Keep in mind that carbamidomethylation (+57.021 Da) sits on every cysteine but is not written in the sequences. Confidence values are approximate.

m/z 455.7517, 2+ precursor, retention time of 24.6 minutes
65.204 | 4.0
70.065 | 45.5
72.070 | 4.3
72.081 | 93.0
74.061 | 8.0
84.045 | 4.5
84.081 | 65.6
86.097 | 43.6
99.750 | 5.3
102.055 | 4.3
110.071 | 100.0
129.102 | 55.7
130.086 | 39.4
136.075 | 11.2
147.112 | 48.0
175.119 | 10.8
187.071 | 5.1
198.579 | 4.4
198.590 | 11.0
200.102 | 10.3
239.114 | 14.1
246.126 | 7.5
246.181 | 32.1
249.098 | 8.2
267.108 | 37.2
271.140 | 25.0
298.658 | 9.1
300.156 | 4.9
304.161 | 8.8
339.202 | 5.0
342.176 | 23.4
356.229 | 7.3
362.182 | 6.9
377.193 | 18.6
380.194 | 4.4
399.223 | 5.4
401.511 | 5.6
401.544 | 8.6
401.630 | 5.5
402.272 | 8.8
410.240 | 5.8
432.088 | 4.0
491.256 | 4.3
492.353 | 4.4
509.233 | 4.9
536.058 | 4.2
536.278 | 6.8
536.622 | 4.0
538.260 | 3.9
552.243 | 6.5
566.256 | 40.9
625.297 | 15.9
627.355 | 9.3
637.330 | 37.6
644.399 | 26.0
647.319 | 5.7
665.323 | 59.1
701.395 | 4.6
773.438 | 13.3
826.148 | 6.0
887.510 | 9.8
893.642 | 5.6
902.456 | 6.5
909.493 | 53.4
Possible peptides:
  HELEGVVK (0.99)
Formula: C40H67N11O13; Error: -3.4 ppm; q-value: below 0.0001; Protein: Vigilin (A0A5K4FAU6); Position in protein: 786-793; Observed mass: 909.489 Da; Residues whose order the peaks leave open: none
Peak labels:
Imm-H	110.071
Imm-V	72.081
Imm-K-NH3	84.081
b6	665.323
y1-H2O	129.102
y1	147.112
Imm-L/I	86.097
b5	566.256
y1-NH3	130.086
a6	637.330
b2	267.108
y2	246.181
y6	644.399
a2	239.114
y7	773.438
y4	402.272
b2-H2O	249.098
b3-H2O	362.182
b6-H2O	647.319
LEGV internal	399.223
EG internal	187.071
b4	509.233
LEG internal	300.156
Imm-E-H2O	84.045
b3	380.194
Imm-E	102.055
a5	538.260

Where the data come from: The origin of the sample is Schistosoma mansoni. Conditions of this sample: material: esophageal fragment of adult worm; time: adult, 45 days after mouse infection. Enzyme: trypsin. Analysis was carried out on Q Exactive HF.